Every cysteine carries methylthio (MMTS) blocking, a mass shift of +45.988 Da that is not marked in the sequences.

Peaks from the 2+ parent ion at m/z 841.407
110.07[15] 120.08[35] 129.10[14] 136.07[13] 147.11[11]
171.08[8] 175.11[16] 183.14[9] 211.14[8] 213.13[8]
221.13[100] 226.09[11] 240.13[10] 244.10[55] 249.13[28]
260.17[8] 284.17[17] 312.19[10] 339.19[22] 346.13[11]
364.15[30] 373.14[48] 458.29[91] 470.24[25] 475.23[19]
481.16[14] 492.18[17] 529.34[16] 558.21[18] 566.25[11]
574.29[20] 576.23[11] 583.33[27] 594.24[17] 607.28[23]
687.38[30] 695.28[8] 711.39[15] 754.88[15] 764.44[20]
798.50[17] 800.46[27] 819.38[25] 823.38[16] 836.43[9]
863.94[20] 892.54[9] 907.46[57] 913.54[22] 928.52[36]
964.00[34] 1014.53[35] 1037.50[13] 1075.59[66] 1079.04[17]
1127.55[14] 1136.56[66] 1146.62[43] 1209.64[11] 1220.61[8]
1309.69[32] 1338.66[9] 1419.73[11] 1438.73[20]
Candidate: NEEYAFQILVNGER (very likely, 90%)
Cleavages seen: 9 of 13
From protein: Galectin (HPBE_LOCUS13205, A0A3P8DGW1)
Order not shown by the fragments: N1-E2, N11-R14
Fragment assignments:
120.08: imm(F)
136.07: imm(Y)
364.15: internal EYA
475.23: y4
574.29: y5
687.38: y6
800.46: y7
928.52: y8
1075.59: y9
1146.62: y10
1309.69: y11
1438.73: y12

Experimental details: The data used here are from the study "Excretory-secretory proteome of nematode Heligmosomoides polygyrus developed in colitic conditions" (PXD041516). Species sampled: Heligmosomoides polygyrus bakeri. Experimental condition: material: excretory-secretory products; time: L4 stage (6 days post infection). The proteins underwent trypsin digestion. Tandem mass spectra were obtained on LTQ Orbitrap Elite.